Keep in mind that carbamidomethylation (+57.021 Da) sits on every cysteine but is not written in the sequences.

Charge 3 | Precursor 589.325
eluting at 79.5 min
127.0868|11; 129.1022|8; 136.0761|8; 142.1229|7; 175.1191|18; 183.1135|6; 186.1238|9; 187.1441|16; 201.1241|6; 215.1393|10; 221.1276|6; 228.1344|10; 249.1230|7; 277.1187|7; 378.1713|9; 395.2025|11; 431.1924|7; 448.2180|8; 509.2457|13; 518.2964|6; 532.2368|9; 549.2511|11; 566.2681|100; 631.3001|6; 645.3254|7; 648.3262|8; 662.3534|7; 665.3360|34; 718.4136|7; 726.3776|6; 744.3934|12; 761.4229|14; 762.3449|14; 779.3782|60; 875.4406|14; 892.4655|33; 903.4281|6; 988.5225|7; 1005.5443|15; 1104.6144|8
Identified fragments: 136.08 (imm(Y)) | 175.12 (y1) | 187.14 (a2) | 215.14 (b2) | 221.13 (internal TF-CO) | 228.13 (internal LN) | 249.12 (internal TF) | 277.12 (internal FE) | 395.20 (y3) | 448.22 (internal FEK(carb)) | 509.25 (y4) | 566.27 (y5) | 645.33 (b5-NH3) | 662.35 (b5) | 665.34 (y6) | 744.39 (b6-NH3) | 761.42 (b6) | 762.34 (y7-NH3) | 779.38 (y7) | 875.44 (y8-NH3) | 892.47 (y8) | 988.52 (y9-NH3) | 1005.54 (y9) | 1104.61 (y10)
Putative IDs: {"ITFEK(carb)VILNVGNGYR": "probable"}
Modifications: carbamylation on K5 | Backbone bonds with an ion: 10 of 14 | From protein: C1q domain-containing protein (DPMN_013942, A0A9D4S304) | Protein positions: 118-132 | Observed mass: 1764.953 Da

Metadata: organism=Dreissena polymorpha. Cleavage enzyme: trypsin. For these measurements the instrument was Q Exactive.